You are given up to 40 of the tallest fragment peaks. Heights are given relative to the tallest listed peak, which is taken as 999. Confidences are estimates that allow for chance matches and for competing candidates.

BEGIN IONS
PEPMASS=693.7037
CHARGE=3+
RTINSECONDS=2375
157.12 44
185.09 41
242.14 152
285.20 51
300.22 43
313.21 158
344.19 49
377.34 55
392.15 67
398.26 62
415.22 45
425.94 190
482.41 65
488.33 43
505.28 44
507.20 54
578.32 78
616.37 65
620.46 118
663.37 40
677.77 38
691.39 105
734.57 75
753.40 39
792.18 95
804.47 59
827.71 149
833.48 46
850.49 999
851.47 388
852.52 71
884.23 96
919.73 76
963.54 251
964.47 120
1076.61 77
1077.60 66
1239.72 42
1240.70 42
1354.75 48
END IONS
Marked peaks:
* 242.14 = b3
* 313.21 = b4
* 377.34 = y6(2+)
* 398.26 = a5
* 425.94 = y7(2+)
* 482.41 = y8(2+)
* 488.33 = y4
* 616.37 = y5
* 620.46 = y10(2+)
* 677.77 = y11(2+)
* 734.57 = y12(2+)
* 753.40 = y6
* 792.18 = y13(2+)
* 827.71 = y14(2+)
* 833.48 = y7-17
* 850.49 = y7
* 851.47 = y7 13C
* 884.23 = y15(2+)
* 919.73 = y16(2+)
* 963.54 = y8
* 964.47 = y8 13C
* 1076.61 = y9
* 1077.60 = y9 13C
* 1239.72 = y10
* 1354.75 = y11
Assignment: AGIALADLDYIIPHQANQR
Posterior probability: 99%
Alternatives: none
Chemical formula: C92H147N27O28 | Calculated mass: 2078.0909 Da | Error: -0.8 ppm | Share of listed intensity explained: 81% | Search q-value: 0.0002

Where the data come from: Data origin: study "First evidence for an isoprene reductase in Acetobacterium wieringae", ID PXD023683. Recorded for this sample: organism: enrichment culture (Acetobacterium wieringae and Comamonas sp.); material: cells; medium: H2/bicarbonate minimal medium; treatment: isoprene; time: 10 days. The enzyme used for digestion was trypsin. Instrument and fragmentation method: Orbitrap Fusion Lumos, HCD. Fragment m/z values are accurate only to about 0.5.